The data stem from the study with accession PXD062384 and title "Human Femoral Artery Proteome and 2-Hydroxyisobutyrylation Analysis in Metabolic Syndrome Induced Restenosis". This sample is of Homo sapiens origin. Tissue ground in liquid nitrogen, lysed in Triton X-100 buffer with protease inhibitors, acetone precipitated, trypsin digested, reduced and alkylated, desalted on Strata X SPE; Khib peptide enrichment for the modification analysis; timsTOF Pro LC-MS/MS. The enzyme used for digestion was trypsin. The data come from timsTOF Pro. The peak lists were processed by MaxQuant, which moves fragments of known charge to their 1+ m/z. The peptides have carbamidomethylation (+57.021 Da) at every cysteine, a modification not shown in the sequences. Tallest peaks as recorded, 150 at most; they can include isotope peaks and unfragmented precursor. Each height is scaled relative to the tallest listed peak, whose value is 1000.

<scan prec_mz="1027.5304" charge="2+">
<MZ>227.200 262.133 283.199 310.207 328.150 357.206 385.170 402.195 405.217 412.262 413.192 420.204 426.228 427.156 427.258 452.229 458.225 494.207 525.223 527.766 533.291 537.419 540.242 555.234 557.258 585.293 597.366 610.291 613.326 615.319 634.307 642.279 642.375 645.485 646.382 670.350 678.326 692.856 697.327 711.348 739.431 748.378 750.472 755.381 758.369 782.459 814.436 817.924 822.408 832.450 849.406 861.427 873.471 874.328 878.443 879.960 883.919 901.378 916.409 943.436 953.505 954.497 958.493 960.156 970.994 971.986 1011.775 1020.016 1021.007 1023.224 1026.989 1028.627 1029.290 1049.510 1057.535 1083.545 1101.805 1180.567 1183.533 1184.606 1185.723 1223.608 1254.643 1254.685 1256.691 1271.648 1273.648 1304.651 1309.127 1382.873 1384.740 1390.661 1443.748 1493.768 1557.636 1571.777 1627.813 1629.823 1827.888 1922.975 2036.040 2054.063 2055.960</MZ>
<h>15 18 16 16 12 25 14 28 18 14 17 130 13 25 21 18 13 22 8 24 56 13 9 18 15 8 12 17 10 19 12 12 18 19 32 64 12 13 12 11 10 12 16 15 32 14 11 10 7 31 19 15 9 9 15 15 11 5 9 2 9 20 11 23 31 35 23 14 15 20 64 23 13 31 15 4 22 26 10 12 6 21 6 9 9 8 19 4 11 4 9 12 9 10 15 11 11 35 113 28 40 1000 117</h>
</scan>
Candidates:
* ILAEADGLSTNHWLIGTDK - 0.99
Mods: none
Theoretical neutral mass: 2053.0480 Da
Precursor error: -0.9 ppm
Matched intensity: 55%
Bond coverage: 13 of 18
Source protein: N-acetyl-D-glucosamine kinase (NAGK, Q9UJ70)
Protein's organism: Homo sapiens
Observed mass: 2053.046 Da
Order not shown by the fragments: A3-E4, A5-D6, N11-H12, G16-D18
Ion assignments: 402.195 -> y4-18 | 420.204 -> y4 | 427.258 -> b4 | 533.291 -> y5 | 613.326 -> b6 | 646.382 -> y6 | 670.350 -> b7 | 692.856 -> y12^2 | 814.436 -> y7-18 | 817.924 -> b15^2 | 832.450 -> y7 | 953.505 -> b10-18 | 954.497 -> b18^2 | 970.994 -> y18^2 | 1083.545 -> y9 | 1184.606 -> y10 | 1271.648 -> y11 | 1384.740 -> y12 | 1390.661 -> b13-18 | 1627.813 -> y15 | 1827.888 -> y17 | 1922.975 -> y18-18 | 2054.063 -> prec